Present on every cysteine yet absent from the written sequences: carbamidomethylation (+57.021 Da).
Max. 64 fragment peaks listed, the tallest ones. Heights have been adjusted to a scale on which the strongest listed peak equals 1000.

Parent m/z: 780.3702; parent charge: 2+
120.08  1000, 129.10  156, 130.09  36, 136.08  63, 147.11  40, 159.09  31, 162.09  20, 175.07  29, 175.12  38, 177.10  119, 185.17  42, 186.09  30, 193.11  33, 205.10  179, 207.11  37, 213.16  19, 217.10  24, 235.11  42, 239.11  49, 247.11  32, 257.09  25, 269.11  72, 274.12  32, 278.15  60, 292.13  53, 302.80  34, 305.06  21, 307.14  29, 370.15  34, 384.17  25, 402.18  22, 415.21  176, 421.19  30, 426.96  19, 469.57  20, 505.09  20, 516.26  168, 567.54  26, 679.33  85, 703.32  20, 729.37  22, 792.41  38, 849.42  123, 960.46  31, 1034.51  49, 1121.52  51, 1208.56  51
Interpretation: FGFSSGQGLYTHMK
ID confidence: high
Competing matches: none
PTMs: none
Monoisotopic mass: 1558.7238 Da
Error: +1.3 ppm
Matched intensity: 87%
Cleavages seen: 11 of 13
Protein match: Aspartate--ammonia ligase (asnA, B4F0D5)
Residues: 84-97
Observed mass: 1558.726 Da
Residues whose order the peaks leave open: F1-G2, G6-Q7
Assignments:
120.08 imm(F)
129.10 y1-H2O
130.09 y1-NH3
136.08 imm(Y)
147.11 y1
175.07 internal SS
177.10 a2
186.09 internal GQ
205.10 b2
207.11 internal FS-CO
217.10 internal FS-H2O
235.11 internal FS
239.11 internal TH
269.11 internal HM
274.12 internal GFS-H2O
278.15 y2
292.13 internal GFS
370.15 internal THM
384.17 internal YTH-H2O
402.18 internal YTH
415.21 y3
421.19 b4-H2O
516.26 y4
679.33 y5
792.41 y6
849.42 y7
960.46 y8-NH3
1034.51 y9
1121.52 y10
1208.56 y11

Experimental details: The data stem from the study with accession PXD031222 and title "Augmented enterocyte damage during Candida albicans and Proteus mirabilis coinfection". Organisms in this study: Candida albicans and Proteus mirabilis HI4320. Conditions of this sample: strain: HI4320; medium: KBM cell culture medium; treatment: none (unconditioned medium); time: 5 h. Proteolysis: trypsin. The instrument was Q Exactive HF.